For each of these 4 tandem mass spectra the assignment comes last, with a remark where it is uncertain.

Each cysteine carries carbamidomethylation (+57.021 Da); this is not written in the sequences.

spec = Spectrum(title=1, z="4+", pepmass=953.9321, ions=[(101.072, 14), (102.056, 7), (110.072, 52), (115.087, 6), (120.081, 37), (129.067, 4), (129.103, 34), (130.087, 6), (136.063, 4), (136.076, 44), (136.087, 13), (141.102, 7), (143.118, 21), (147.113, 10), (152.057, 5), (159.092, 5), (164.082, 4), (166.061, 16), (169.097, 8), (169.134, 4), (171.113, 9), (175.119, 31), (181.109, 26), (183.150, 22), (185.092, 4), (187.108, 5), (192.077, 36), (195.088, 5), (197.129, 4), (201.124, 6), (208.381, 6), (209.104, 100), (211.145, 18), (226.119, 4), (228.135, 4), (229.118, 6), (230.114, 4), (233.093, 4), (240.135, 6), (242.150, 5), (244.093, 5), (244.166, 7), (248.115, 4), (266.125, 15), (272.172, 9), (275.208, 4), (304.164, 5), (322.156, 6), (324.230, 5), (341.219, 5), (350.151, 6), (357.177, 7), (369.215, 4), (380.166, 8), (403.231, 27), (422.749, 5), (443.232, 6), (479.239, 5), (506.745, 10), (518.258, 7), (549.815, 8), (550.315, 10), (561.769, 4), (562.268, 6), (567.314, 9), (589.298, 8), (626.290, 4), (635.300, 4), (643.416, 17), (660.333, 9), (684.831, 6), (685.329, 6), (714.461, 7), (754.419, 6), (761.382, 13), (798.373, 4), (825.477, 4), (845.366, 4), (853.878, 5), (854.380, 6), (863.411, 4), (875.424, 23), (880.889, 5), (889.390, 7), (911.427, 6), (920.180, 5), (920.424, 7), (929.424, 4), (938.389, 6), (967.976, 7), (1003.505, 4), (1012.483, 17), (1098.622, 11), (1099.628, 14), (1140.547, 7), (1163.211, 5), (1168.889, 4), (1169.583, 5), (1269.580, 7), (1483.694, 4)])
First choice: no reliable match

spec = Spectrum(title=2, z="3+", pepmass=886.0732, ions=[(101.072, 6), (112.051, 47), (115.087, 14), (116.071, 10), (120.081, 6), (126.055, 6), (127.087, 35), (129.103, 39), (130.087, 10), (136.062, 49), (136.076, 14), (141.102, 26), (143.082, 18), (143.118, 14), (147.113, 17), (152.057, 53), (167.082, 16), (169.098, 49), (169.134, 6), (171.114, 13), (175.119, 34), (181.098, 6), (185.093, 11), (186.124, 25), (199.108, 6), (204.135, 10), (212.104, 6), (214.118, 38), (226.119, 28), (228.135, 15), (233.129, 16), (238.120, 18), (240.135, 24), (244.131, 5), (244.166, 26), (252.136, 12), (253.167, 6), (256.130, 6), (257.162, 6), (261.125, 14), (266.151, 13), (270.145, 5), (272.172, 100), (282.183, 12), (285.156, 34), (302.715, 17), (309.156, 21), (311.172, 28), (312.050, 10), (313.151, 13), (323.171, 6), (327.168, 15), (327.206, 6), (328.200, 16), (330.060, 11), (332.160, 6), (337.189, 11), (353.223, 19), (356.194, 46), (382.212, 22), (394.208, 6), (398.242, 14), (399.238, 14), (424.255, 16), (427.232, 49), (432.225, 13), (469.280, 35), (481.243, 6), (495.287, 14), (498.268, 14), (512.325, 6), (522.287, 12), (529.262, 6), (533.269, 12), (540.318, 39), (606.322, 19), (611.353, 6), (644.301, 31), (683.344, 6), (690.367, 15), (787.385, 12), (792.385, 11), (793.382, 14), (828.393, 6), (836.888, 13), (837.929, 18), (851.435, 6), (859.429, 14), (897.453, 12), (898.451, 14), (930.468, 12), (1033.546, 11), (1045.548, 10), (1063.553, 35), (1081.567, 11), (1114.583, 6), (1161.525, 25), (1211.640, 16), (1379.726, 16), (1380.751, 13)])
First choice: TSLS[+79.9663]SAAT[+79.9663]PAASAPAPALASKPDNNGK with an M+1 precursor (confidence 20%); else TSLSS[+79.9663]AAT[+79.9663]PAASAPAPALASKPDNNGK with an M+1 precursor (confidence 15%); else T[+79.9663]SLSSAAT[+79.9663]PAASAPAPALASKPDNNGK with an M+1 precursor (confidence 15%); else TS[+79.9663]LSSAAT[+79.9663]PAASAPAPALASKPDNNGK with an M+1 precursor (confidence 10%)
Identified fragments (best match): 129.103 (y1-H2O+), 130.087 (y1-NH3+), 147.113 (y1+), 186.124 (y2-H2O+), 204.135 (y2+), 432.225 (y4+), 522.287 (y10++), 529.262 (b6-H3PO4+), 606.322 (y12++), 644.301 (y6+), 690.367 (y14++), 859.429 (y8+), 930.468 (y9+), 1114.583 (y11+), 1211.640 (y12+), 1379.726 (y14+)

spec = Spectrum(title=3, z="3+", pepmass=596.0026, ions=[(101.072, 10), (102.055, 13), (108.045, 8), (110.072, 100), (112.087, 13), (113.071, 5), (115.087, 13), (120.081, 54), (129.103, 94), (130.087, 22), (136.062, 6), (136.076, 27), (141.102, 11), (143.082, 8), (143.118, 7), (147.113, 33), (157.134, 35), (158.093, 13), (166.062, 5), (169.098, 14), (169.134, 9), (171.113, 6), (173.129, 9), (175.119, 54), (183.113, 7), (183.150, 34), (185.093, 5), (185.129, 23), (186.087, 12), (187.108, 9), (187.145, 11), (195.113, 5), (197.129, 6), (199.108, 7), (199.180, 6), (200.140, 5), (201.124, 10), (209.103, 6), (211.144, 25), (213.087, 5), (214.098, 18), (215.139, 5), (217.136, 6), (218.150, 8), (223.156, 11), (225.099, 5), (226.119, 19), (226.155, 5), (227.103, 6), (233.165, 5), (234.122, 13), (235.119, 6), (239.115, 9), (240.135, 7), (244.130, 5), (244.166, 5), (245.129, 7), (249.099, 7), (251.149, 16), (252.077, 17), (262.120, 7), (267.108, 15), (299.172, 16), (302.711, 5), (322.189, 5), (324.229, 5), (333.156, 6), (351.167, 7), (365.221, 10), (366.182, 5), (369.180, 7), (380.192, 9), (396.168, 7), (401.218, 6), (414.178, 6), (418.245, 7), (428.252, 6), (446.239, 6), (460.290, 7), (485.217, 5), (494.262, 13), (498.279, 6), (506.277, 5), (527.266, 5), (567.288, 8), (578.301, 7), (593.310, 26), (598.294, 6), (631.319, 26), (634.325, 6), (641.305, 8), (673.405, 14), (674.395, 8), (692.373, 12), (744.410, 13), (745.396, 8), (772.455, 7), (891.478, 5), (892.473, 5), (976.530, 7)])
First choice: LPIIDKEGNLVSMISR with an M+1 precursor (confidence 85%)
Elemental formula: C78H137N21O24S; Calculated mass: 1783.9866 Da; Intensity explained: 17%; Source protein: Inosine-5'-monophosphate dehydrogenase (NCU03117, Q7SFX7)
Identified fragments: 102.055 (Imm-E), 112.087 (Imm-R-NH3), 158.093 (y1-NH3+), 175.119 (y1+), 183.150 (a2+), 211.144 (b2+), 245.129 (y2-NH3+), 324.229 (b3+), 506.277 (y4+), 593.310 (y5+), 692.373 (y6+), 976.530 (y9+)

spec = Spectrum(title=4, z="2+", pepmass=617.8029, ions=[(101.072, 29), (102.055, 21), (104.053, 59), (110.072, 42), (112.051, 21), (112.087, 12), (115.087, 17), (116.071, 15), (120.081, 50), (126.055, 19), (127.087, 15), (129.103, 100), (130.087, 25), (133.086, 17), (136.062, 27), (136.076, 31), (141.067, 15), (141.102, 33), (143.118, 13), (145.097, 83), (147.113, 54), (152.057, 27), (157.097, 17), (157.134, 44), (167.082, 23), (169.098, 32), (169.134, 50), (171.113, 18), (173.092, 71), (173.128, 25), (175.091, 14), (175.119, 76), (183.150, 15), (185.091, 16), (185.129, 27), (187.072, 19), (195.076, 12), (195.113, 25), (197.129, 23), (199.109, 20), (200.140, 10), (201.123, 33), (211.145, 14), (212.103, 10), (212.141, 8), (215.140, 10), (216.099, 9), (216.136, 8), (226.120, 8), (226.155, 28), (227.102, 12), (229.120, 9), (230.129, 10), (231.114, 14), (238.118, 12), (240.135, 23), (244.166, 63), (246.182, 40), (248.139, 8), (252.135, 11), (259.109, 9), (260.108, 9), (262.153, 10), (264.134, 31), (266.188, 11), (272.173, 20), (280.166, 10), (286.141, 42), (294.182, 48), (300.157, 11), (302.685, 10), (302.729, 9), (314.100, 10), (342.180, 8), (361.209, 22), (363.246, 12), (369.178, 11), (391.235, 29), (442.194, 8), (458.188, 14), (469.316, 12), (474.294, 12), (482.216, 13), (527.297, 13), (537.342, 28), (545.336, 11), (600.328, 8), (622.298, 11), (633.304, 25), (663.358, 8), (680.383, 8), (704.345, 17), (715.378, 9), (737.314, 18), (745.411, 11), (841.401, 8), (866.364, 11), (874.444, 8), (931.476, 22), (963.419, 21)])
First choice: TAMGEEAAIDVK (confidence 99%)
Elemental formula: C51H87N13O20S; Calculated mass: 1233.5911 Da; Intensity explained: 24%; Source protein: Eukaryotic translation initiation factor 5A (tif-51, P38672); Specificity: one end was not made by the enzyme
Identified fragments: 102.055 (Imm-E), 104.053 (Imm-M), 129.103 (y1-H2O+), 130.087 (y1-NH3+), 145.097 (a2+), 147.113 (y1+), 173.092 (b2+), 246.182 (y2+), 361.209 (y3+), 474.294 (y4+), 545.336 (y5+), 745.411 (y7+), 931.476 (y9+)

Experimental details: The sample was prepared from Neurospora crassa. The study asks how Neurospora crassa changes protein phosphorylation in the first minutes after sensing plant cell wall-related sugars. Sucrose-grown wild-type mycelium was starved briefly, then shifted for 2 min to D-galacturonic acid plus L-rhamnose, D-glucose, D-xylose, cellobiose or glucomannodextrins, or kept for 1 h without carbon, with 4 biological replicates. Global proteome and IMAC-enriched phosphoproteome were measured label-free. Digestion of the proteins employed trypsin. Acquisition instrument: Q Exactive.